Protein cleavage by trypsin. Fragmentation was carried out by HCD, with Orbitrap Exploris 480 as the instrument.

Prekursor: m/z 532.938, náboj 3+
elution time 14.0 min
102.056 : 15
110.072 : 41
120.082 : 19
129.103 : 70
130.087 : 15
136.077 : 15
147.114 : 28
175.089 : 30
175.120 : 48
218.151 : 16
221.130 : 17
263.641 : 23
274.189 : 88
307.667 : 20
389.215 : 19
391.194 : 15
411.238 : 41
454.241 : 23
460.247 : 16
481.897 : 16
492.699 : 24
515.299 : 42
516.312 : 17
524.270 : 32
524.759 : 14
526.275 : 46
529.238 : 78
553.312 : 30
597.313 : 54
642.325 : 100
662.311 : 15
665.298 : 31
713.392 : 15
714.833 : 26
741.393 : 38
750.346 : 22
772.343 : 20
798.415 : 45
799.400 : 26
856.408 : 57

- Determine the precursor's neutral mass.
  The neutral mass is 1595.792 Da, from (m/z − 1.00728) × 3.

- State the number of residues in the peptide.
  14 residues.

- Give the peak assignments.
  y1 +R at 175.120, y2 +V at 274.189, y3 +D at 389.215, y4 +H at 526.275, y4++ at 263.641, y5 +A at 597.313, y7 +GW(+15.99) at 856.408, b5 at 529.238, b6 +I at 642.325, b7 +V at 741.393, b8 +G at 798.415, b12++ at 662.311, b8-NH3++ at 391.194, imm. H at 110.072

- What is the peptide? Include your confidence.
  AARDDIVGW(+15.99)AHDVR (prob. 0.90)

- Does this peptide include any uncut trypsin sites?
  1 missed, following R3.

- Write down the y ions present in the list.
  y1, y2, y3, y4, y5 and y7.

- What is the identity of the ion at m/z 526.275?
  The ion y4 gives the peak at m/z 526.275; it corresponds to the last 4 residues (HDVR), charge 1+.